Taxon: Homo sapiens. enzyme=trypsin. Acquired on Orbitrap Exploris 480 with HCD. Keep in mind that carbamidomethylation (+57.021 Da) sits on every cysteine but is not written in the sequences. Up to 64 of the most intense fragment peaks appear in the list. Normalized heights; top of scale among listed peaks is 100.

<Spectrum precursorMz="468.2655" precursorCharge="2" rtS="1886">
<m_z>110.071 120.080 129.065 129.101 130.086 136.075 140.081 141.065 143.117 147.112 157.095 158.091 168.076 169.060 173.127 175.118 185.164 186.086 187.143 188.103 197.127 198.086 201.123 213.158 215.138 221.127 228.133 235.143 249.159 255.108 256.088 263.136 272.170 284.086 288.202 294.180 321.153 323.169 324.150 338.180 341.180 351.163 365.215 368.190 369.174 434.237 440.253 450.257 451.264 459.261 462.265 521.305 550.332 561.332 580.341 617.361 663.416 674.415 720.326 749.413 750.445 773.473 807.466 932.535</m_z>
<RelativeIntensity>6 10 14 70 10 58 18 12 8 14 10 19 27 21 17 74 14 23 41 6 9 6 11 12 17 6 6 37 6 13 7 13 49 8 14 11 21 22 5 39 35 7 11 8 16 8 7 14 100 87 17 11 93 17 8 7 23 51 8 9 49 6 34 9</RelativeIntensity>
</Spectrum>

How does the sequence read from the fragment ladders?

Precursor neutral mass is 934.516 Da (m/z 468.2655, charge state 2+).

y series read C-terminus first; origin at water plus a proton (19.018):
y1 175.118: +156.100 = R
y2 338.180: +163.062 = Y
y3 451.264: +113.084 = L/I
y4 550.332: +99.068 = V
y5 663.416: +113.084 = L/I
y6 750.445: +87.029 = S
y7 807.466: +57.021 = G
How far from the last y ion to MH+? 128.06 = Q

For the matched peptide, QGSLVLYR, the calculated mass is 934.524 Da. Caveat: nothing in these steps tells L from I.

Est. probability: 99%
Annotation: imm. Y = 136.08, a2 = 158.09, b2-H2O = 168.08, b2-NH3 = 169.06, internal-SL-CO = 173.13, y1 = 175.12, internal-LV-CO = 185.16, b2 = 186.09, internal-SL = 201.12, internal-LV = 213.16, b3-H2O = 255.11, b3-NH3 = 256.09, y2-NH3 = 321.15, y2 = 338.18, b4-H2O = 368.19, b4-NH3 = 369.17, y3-NH3 = 434.24, y3 = 451.26, precursor-H2O^2 = 459.26, y4 = 550.33, b6-H2O = 580.34, y5 = 663.42, y6 = 750.45, y7 = 807.47